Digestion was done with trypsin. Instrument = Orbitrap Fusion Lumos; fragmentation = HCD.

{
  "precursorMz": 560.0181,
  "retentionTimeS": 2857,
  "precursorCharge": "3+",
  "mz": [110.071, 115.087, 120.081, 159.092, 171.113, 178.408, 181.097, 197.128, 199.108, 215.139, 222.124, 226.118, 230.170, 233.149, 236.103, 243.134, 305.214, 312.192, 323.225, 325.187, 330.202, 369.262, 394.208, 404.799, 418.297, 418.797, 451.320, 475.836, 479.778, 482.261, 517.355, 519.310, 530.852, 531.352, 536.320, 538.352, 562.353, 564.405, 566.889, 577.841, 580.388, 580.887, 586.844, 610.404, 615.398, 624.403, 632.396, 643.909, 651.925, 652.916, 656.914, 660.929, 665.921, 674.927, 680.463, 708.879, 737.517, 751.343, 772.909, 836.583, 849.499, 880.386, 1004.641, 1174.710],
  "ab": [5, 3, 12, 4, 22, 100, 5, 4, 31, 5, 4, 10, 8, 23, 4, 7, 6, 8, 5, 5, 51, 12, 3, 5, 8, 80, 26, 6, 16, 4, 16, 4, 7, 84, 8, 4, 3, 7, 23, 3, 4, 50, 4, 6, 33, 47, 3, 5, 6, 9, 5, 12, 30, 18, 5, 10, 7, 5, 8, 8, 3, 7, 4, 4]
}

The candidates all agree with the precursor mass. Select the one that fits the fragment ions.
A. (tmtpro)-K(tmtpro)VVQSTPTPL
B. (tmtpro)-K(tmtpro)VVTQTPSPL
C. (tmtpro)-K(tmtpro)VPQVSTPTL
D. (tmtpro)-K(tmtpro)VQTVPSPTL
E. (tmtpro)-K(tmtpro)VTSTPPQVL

Best fit: C
Matched b and y fragment ions: 6 for A, 4 for B, 10 for C, 7 for D and 4 for E.

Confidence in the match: 0.99
Marked peaks: 233.15 y2 | 330.20 y3 | 737.52 b1 | 369.26 b1++ | 836.58 b2 | 418.80 b2++ | 531.35 b4++ | 580.89 b5++ | 624.40 b6++ | 674.93 b7++ | 215.14 y2-H2O | 312.19 y3-H2O | 615.40 b6-H2O++ | 665.92 b7-H2O++ | 171.11 TP-CO internal | 181.10 TP-H2O internal | 197.13 VP internal | 199.11 TP internal | 226.12 PQ internal | 325.19 VPQ internal | 305.21 cleaved tag